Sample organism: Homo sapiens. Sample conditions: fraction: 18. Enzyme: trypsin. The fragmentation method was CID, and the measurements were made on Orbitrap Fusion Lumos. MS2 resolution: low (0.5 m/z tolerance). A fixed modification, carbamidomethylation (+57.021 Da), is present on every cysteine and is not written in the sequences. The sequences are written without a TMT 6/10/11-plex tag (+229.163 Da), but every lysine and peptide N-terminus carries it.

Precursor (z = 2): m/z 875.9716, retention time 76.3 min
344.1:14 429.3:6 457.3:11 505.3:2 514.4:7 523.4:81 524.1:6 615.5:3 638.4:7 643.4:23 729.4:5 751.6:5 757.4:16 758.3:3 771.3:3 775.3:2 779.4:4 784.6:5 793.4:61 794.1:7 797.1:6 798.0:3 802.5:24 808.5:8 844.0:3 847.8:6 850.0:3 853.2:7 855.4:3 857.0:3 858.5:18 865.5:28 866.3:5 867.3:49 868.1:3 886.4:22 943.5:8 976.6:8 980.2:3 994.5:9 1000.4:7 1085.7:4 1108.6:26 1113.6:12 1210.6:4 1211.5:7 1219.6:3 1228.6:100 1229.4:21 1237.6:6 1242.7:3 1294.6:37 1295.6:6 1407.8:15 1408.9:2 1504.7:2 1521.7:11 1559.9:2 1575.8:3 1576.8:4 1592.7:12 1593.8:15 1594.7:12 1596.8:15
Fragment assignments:
* 1228.6 = b10
* 523.4 = y2
* 793.4 = b11²⁺
* 867.3 = precursor-H2O²⁺
* 1294.6 = y10
* 865.5 = y6
* 1108.6 = y8
* 643.4 = b4
* 886.4 = b6
* 1229.4 = b10 13C
* 858.5 = a6
* 757.4 = b5
* 1407.8 = y11
* 344.1 = b1
* 1113.6 = b9
* 457.3 = b2
* 994.5 = y7
* 808.5 = y5
* 976.6 = y7-H2O
* 943.5 = b7
* 1000.4 = b8
* 638.4 = y3
* 514.4 = b3
* 1211.5 = b10-NH3
* 1237.6 = y9
* 1295.6 = y10 13C
* 429.3 = a2
* 729.4 = a5
* 866.3 = y6 13C
* 1085.7 = a9
* 1210.6 = b10-H2O
* 1219.6 = y9-H2O
* 615.5 = a4
* 758.3 = b5 13C
* 1408.9 = y11 13C
* 505.3 = y2-H2O
ID: NIGENEGGIDKF
Match confidence: 99%
Formula: C71[13C]8H125N17[15N]2O25
Monoisotopic mass: 1749.9303 Da
Precursor mass error: -0.9 ppm
Explained intensity: 79%
Bonds covered: 11 of 11
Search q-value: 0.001
Neutral mass: 1749.929 Da
Peptide ends: one end was not made by the enzyme
Residues the ladder does not order: none